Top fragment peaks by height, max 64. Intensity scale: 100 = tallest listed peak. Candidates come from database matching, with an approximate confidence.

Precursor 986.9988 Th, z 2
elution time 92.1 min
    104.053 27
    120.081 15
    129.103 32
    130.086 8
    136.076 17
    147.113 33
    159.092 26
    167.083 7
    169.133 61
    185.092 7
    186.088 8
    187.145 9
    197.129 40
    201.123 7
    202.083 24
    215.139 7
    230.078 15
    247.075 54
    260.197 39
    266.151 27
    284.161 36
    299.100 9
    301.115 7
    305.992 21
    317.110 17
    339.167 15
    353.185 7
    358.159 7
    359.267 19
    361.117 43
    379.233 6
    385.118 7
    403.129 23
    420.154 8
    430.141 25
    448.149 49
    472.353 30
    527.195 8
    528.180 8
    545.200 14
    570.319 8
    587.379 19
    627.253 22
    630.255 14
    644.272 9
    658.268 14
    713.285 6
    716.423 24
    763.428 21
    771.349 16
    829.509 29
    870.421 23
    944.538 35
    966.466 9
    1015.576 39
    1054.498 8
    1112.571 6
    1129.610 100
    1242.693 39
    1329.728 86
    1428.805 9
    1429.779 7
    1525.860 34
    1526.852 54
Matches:
#1 MDNSPVSINADIEDLVIK, 99%
Modified residues: none | Error: +0.4 ppm | Protein: CBS domain-containing protein (CD630_13560, Q18BL8) | Location: 82-99 | Precursor neutral mass: 1971.983 Da | Order taken from the database: M1-D2
Fragment annotation: y10 at 1129.610, y12 at 1329.728, internal PV-CO at 169.133, b2 at 247.075, y14 isotope at 1526.852, b4 at 448.149, b3 at 361.117, internal PV at 197.129, y9 at 1015.576, y2 at 260.197, y11 at 1242.693, internal SPV at 284.161, y8 at 944.538, y14 at 1525.860, y1 at 147.113, y1-H2O at 129.103, y4 at 472.353, y7 at 829.509, internal SPV-H2O at 266.151, imm M at 104.053, b4-H2O at 430.141, internal NS at 202.083, y6 at 716.423, b6-NH3 at 627.253, y14++ at 763.428, y5 at 587.379, y3 at 359.267, internal DNS at 317.110, internal DN at 230.078, b5 at 545.200, y13 at 1428.805, internal DNS-H2O at 299.100, b6 at 644.272, y1-NH3 at 130.086, b5-NH3 at 528.180, a4 at 420.154, internal NA at 186.088, b5-H2O at 527.195, internal SI at 201.123, internal NAD at 301.115, internal SP-H2O at 167.083, internal SP at 185.092, y10-NH3 at 1112.571, b7-H2O at 713.285

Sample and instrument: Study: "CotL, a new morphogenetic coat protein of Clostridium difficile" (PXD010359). The sample was taken from Clostridioides difficile 630. The sample: strain: 630; material: spores; extract: total spore proteins, urea 8 M. The digesting enzyme was trypsin. Instrument: Q Exactive HF; fragmentation: HCD.